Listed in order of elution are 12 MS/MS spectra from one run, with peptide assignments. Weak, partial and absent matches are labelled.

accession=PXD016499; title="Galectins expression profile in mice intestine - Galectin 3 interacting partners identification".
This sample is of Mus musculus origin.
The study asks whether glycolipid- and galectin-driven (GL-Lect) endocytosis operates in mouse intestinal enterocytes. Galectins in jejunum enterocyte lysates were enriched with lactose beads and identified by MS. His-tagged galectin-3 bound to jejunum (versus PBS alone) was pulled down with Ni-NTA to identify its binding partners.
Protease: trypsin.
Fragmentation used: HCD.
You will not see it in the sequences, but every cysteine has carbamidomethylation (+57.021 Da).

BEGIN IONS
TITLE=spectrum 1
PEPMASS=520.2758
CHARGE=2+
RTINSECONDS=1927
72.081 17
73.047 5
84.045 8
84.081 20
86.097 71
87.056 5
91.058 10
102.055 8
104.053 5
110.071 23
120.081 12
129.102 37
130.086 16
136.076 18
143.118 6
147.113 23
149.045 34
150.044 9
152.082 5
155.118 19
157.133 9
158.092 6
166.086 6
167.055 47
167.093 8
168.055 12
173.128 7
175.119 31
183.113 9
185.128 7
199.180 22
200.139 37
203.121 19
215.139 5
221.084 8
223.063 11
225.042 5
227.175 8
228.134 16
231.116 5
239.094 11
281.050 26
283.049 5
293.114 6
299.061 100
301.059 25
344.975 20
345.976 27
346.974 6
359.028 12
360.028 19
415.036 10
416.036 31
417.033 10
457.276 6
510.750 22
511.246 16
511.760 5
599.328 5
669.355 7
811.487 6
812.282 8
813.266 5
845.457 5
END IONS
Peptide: unknown
Measured neutral mass: 1038.537 Da

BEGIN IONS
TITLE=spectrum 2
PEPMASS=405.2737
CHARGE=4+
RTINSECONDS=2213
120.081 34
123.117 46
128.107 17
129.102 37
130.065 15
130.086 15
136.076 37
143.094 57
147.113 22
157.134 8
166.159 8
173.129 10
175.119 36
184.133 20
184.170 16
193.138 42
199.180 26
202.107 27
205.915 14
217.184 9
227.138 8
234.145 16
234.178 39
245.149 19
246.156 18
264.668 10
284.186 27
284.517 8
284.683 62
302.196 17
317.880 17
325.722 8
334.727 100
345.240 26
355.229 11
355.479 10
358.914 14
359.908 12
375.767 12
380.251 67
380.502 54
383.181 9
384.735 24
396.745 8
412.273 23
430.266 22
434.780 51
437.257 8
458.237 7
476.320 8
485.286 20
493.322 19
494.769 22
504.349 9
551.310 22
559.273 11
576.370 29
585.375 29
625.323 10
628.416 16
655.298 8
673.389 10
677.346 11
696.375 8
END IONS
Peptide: no peptide assigned
Measured neutral mass: 1617.066 Da

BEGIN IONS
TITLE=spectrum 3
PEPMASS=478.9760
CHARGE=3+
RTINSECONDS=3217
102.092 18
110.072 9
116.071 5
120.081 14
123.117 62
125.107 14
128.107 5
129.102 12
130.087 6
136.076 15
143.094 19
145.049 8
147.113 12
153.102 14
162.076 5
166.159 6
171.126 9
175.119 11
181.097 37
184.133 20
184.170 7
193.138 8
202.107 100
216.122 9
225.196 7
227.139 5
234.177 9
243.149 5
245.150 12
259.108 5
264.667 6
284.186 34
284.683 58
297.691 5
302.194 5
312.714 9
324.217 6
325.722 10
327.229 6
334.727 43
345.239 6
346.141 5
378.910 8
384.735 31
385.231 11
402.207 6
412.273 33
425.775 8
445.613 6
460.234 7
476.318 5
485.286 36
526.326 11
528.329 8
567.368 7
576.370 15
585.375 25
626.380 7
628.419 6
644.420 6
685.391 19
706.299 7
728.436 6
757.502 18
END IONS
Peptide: none found
Measured neutral mass: 1433.906 Da

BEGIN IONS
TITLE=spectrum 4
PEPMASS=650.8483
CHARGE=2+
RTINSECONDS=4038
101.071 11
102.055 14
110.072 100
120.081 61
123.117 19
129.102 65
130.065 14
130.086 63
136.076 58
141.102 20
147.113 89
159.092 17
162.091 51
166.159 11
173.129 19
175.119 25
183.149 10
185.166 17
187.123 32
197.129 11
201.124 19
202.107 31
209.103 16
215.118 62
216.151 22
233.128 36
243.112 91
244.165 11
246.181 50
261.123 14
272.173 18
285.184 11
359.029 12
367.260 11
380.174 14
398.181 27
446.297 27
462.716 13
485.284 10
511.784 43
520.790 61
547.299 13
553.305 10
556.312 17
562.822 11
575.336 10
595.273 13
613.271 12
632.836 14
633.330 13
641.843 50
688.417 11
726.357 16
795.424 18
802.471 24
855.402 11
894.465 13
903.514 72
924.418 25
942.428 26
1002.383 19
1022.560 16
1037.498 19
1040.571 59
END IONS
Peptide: no reliable match
Measured neutral mass: 1299.682 Da

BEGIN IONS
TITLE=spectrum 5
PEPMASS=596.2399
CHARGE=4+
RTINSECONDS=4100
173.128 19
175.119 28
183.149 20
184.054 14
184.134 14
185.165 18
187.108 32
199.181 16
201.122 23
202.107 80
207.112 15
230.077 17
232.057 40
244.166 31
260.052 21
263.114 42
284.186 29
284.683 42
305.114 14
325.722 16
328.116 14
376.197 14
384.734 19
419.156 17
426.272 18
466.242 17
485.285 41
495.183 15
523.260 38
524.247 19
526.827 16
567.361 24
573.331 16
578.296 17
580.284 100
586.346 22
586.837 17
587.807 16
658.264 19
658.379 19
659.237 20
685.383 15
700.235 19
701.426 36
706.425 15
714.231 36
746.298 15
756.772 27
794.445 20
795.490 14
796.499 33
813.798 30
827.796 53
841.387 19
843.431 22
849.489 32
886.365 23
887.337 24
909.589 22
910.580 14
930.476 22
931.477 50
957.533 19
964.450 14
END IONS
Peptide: not identified
Measured neutral mass: 2380.930 Da

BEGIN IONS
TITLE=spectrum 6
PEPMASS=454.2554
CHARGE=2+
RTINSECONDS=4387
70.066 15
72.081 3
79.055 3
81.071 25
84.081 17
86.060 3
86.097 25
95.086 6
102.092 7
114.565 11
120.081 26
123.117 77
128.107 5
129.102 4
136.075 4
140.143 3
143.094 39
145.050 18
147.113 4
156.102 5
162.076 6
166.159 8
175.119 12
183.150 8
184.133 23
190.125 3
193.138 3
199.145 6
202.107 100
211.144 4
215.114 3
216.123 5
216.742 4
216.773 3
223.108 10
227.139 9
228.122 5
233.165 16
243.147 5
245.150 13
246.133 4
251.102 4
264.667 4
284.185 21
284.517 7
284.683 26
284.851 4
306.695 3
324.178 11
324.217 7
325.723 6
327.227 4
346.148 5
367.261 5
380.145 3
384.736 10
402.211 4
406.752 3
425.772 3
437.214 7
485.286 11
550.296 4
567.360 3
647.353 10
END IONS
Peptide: FLPLFDR
Certainty: about even
Competing matches: none in contention
Measured neutral mass: 906.496 Da
Peak identities:
m/z 175.119: y1 +R
m/z 437.214: y3 +FD
m/z 550.296: y4 +L
m/z 647.353: y5 +P
m/z 324.178: y5^2
m/z 243.147: b2-18
m/z 233.165: a2
m/z 70.066: immonium P
m/z 86.097: immonium L/I
m/z 120.081: immonium F

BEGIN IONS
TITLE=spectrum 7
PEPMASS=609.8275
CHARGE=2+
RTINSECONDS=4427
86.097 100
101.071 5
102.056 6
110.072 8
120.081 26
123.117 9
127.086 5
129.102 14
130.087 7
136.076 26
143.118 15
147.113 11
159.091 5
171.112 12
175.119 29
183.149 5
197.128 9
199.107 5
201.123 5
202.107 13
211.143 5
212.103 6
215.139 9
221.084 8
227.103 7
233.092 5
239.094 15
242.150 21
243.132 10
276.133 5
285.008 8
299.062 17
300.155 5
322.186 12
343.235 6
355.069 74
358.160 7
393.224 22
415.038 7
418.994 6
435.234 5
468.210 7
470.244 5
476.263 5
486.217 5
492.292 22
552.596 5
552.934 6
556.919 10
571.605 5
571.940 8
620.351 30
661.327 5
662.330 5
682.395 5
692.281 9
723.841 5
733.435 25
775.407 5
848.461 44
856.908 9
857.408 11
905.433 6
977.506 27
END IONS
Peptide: none found
Measured neutral mass: 1217.640 Da

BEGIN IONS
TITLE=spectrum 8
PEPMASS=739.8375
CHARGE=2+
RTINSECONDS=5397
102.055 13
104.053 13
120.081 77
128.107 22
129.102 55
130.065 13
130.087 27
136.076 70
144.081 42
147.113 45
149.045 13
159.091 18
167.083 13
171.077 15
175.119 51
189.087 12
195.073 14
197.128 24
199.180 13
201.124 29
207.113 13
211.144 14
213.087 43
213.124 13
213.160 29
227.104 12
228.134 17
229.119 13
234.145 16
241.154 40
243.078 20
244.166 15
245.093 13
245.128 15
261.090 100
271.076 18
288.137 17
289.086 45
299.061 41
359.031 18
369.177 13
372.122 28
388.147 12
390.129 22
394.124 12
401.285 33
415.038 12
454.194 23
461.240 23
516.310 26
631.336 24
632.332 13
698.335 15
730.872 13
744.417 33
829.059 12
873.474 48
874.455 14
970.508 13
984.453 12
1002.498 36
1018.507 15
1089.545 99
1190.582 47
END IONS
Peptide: MEEASGSAGNDRVR
Certainty: about even
Competing matches: none in contention
Measured neutral mass: 1477.660 Da
Peak identities:
m/z 175.119: y1 +R
m/z 874.455: y8
m/z 1018.507: y10 +SG
m/z 1089.545: y11 +A
m/z 261.090: b2 +ME
m/z 390.129: b3 +E
m/z 243.078: b2-18
m/z 372.122: b3-18
m/z 102.055: immonium E
m/z 104.053: immonium M

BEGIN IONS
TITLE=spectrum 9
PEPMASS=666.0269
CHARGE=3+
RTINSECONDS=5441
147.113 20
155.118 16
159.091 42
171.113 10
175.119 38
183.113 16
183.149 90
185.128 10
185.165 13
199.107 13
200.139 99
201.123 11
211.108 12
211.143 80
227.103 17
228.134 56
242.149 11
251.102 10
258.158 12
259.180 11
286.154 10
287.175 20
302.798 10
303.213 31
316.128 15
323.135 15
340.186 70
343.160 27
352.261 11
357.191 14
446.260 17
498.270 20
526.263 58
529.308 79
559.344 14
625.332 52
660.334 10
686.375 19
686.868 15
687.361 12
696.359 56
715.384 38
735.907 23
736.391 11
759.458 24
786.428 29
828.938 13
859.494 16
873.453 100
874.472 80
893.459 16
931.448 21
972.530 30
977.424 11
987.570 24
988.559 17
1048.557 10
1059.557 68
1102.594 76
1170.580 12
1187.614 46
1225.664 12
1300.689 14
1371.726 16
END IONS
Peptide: unassigned
Measured neutral mass: 1995.059 Da
A peptide near this m/z would explain some peaks: NLDLDSIIAEVK, 2+, precursor 665.37. Ions: y1 147.113, b2 228.134, b3 343.160, y4 446.260, y5 559.344, y7 759.458, y9 987.570, y10 1102.594

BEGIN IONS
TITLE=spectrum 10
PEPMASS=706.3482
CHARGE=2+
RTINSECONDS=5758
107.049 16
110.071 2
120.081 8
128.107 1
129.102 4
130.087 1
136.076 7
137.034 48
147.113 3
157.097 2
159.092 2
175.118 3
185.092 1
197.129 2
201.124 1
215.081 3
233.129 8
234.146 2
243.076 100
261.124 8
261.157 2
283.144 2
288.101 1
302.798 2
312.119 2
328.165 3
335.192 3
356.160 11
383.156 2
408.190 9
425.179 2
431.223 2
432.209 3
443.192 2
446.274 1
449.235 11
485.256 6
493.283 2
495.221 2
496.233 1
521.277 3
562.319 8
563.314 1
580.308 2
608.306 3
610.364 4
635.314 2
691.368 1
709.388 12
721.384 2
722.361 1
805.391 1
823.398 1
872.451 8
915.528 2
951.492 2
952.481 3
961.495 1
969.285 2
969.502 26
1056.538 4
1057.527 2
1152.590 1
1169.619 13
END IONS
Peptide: no reliable match
Measured neutral mass: 1410.682 Da

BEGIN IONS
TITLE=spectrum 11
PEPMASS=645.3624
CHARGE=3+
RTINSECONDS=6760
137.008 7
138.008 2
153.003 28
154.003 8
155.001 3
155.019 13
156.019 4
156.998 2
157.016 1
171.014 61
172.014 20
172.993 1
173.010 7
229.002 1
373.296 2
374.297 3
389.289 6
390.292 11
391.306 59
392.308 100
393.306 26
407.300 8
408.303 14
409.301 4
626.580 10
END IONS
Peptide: no confident match
Measured neutral mass: 1933.065 Da

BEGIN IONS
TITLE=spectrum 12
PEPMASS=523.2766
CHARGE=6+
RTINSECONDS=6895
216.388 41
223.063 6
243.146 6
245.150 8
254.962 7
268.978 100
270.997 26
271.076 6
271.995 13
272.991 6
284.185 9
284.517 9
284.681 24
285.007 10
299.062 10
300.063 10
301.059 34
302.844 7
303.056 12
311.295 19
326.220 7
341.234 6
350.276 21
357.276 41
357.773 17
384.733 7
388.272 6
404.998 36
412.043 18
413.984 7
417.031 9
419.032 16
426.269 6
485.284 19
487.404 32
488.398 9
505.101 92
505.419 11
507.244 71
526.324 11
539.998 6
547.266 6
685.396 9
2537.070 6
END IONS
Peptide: unknown
Measured neutral mass: 3133.616 Da